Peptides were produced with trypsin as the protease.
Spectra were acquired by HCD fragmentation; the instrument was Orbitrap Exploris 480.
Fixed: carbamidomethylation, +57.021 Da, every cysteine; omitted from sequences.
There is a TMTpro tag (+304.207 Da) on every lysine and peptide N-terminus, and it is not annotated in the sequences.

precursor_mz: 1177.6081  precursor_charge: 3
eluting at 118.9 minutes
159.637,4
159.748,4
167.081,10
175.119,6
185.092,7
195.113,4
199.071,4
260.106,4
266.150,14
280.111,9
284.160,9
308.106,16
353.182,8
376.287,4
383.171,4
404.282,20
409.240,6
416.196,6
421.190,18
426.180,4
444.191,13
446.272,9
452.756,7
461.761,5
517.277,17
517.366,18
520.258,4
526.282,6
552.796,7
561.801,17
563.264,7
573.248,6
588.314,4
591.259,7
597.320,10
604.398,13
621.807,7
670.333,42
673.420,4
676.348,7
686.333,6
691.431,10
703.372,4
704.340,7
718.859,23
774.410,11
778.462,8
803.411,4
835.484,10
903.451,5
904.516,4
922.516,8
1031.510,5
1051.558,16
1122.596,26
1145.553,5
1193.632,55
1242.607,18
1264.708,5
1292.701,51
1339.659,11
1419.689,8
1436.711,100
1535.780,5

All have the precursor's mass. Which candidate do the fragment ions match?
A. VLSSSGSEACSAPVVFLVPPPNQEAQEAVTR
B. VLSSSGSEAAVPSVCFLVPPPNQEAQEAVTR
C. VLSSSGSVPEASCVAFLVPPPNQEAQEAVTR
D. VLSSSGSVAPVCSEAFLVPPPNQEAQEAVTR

B, namely VLSSSGSEAAVPSVCFLVPPPNQEAQEAVTR.

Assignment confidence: confident
Peak annotations: 167.081: int PS-H2O | 175.119: y1 | 185.092: int PS | 195.113: int PP | 260.106: int VC | 266.150: int VPS-H2O | 280.111: int CF-CO | 284.160: int VPS | 308.106: int CF | 376.287: a1 | 404.282: b1 | 421.190: int CFL | 444.191: int PSVC | 446.272: y4 | 517.366: b2 | 520.258: int VCFL | 591.259: int PSVCF | 604.398: b3 | 621.807: y11 2+ | 670.333: y12 2+ | 673.420: b4-H2O | 691.431: b4 | 703.372: y6 | 704.340: int PSVCFL | 718.859: y13 2+ | 774.410: y7 | 778.462: b5 | 835.484: b6 | 903.451: y8 | 922.516: b7 | 1031.510: y9 | 1051.558: b8 | 1122.596: b9 | 1145.553: y10 | 1193.632: b10 | 1242.607: y11 | 1264.708: a11 | 1292.701: b11 | 1339.659: y12 | 1419.689: y13-NH3 | 1436.711: y13 | 1535.780: y14